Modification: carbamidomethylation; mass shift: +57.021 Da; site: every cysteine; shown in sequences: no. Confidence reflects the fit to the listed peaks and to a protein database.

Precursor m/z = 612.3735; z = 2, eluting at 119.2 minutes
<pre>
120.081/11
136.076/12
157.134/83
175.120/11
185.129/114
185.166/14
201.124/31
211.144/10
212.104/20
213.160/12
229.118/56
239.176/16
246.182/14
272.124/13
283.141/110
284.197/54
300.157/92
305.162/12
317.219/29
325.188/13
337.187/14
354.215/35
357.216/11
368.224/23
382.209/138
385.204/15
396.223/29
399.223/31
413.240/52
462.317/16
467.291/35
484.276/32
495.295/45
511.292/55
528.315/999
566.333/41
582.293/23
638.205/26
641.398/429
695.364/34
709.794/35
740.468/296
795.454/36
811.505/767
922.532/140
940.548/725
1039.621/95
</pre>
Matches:
1. ALVEAVLPNAVK | 0.99
Explained intensity: 91%
Cleavages seen: 8 of 11
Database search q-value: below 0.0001
Neutral mass: 1222.732 Da
Order not fixed by the main ion series: A1-L2, P8-N9, V11-K12
Ions assigned:
y5	528.315
y8	811.505
y9	940.548
y6	641.398
y7	740.468
y9-18	922.532
internal-PNAV	382.209
b2	185.129
internal-PNA	283.141
y10	1039.621
internal-VEA	300.157
a2	157.134
internal-VE	229.118
y5-17	511.292
b3	284.197
b4	413.240
b5	484.276
internal-VEAV	399.223
internal-VE-28	201.124
y3	317.219
internal-LPNA	396.223
internal-PN	212.104
y2	246.182
internal-LV-28	185.166
internal-LPN	325.188
internal-LV	213.160
internal-LP	211.144

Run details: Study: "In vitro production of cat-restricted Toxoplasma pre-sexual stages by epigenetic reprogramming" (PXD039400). Species listed for the study: Homo sapiens and Toxoplasma gondii RH. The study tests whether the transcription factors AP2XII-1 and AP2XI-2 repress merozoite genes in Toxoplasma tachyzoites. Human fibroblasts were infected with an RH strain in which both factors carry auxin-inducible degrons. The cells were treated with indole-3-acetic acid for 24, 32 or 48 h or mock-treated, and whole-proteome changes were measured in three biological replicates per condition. Sample details: strain: RH AP2XII-1 mAID / AP2XI-2 mAID; material: infected human foreskin fibroblast cells; genotype: AP2XII-1 and AP2XI-2 conditional double knockdown (auxin-inducible degron); treatment: indole-3-acetic acid (AP2 depletion); time: 48 h; medium: DMEM with 10% fetal bovine serum. Digestion enzyme: trypsin. Acquisition instrument: Q Exactive HF.